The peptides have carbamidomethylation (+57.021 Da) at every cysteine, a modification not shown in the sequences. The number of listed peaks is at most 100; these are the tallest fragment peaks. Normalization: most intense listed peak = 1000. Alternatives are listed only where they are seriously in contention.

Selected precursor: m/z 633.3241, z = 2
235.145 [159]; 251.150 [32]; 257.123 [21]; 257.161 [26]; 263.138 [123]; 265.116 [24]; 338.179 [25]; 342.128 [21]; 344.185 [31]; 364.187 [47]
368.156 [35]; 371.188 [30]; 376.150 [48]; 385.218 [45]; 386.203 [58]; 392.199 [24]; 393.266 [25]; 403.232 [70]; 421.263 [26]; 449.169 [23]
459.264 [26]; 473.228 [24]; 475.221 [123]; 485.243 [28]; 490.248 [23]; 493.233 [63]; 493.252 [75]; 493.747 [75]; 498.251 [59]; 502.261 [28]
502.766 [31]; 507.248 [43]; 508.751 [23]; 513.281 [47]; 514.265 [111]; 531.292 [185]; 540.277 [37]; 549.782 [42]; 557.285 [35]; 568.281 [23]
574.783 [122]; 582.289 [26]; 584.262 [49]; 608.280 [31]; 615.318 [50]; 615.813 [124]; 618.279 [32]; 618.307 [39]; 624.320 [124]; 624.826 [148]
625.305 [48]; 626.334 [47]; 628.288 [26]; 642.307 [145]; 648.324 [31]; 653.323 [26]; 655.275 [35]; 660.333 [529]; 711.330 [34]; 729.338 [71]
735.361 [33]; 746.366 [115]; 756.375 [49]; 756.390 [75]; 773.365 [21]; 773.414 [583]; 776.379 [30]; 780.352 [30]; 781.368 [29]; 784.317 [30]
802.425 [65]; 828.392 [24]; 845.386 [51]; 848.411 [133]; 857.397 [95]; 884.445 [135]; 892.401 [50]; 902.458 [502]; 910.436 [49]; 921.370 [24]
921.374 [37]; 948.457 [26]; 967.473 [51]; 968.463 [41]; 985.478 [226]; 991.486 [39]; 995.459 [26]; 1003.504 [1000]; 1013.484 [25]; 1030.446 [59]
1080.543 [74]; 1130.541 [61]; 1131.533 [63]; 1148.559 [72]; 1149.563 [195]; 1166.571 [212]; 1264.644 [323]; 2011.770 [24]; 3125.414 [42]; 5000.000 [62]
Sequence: VYTELEQQQK - high, 99%
PTMs: none | Formula: C55H88N14O20 | Theoretical neutral mass: 1264.6299 Da | Precursor mass error: +2.9 ppm | Bond coverage: 8 of 9 | Order not shown by the fragments: Q9-K10
Identified fragments: 1003.504 = y8, 773.414 = y6, 660.333 = y5, 902.458 = y7, 985.478 = y8-H2O, 1166.571 = y9, 1149.563 = y9-NH3, 531.292 = y4, 235.145 = a2, 624.826 = precursor-H2O^2 iso1, 884.445 = y7-H2O, 624.320 = precursor-H2O^2, 263.138 = b2, 475.221 = b4-H2O, 574.783 = y9-H2O^2, 514.265 = y4-NH3, 493.252 = y8-H2O^2, 493.747 = y8-NH3^2, 756.390 = y6-NH3, 1148.559 = y9-H2O, 403.232 = y3, 493.233 = b4, 386.203 = y3-NH3, 513.281 = y4-H2O, 364.187 = b3, 385.218 = y3-H2O, 507.248 = int YTEL, 991.486 = b8, 735.361 = b6, 344.185 = int TEL, 502.766 = y8^2 iso1, 502.261 = y8^2, 257.161 = y2-H2O, 473.228 = int TELE, 257.123 = int QQ

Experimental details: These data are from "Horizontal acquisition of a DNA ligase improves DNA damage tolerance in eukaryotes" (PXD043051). Biological source: Adineta vaga. Conditions of this sample: material: whole animal soluble protein extract. Digestion protease: trypsin. Tandem mass spectra were obtained on timsTOF Pro.